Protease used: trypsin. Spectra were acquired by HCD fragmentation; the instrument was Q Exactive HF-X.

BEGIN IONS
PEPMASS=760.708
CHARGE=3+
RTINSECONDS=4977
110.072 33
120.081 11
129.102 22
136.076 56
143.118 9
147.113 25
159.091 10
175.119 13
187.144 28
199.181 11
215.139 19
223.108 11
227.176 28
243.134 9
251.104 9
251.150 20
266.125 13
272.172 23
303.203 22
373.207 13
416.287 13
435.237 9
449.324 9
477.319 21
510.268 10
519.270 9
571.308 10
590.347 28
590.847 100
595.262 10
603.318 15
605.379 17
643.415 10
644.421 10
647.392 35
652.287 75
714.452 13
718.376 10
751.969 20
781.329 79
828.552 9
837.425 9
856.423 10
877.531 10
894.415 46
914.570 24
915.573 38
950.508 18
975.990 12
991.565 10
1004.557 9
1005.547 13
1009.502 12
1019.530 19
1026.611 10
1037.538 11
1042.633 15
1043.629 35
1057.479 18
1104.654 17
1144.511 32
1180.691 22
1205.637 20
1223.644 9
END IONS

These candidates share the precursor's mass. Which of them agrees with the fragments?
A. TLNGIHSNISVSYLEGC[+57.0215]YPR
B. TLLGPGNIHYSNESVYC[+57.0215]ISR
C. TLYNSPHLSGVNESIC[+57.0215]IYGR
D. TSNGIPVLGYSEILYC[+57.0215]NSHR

Answer A: TLNGIHSNISVSYLEGC[+57.0215]YPR. The matched b and y ions number 15 for A, 2 for B, 2 for C and 1 for D.

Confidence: 0.99
Assignments: 110.07 -> H immonium, 136.08 -> Y immonium, 175.12 -> y(1), 187.14 -> a(2), 215.14 -> b(2), 223.11 -> internal SY-CO, 243.13 -> internal LE, 251.10 -> internal SY, 251.15 -> internal IH, 272.17 -> y(2), 435.24 -> y(3), 510.27 -> b(10)-H2O(2+), 519.27 -> b(10)(2+), 595.26 -> y(4), 603.32 -> b(12)-H2O(2+), 652.29 -> y(5), 781.33 -> y(6), 837.43 -> b(8), 894.42 -> y(7), 950.51 -> b(9), 1019.53 -> b(10)-H2O, 1037.54 -> b(10), 1057.48 -> y(8), 1144.51 -> y(9), 1205.64 -> b(12)-H2O, 1223.64 -> b(12)
Likely co-fragmented peptide: LLIHQSLAGGIIGVK (2+), giving 147.11 -> y(1), 227.18 -> b(2), 303.20 -> y(3), 416.29 -> y(4), 477.32 -> b(4), 605.38 -> b(5), 643.42 -> y(7), 714.45 -> y(8), 914.57 -> y(10), 1042.63 -> y(11)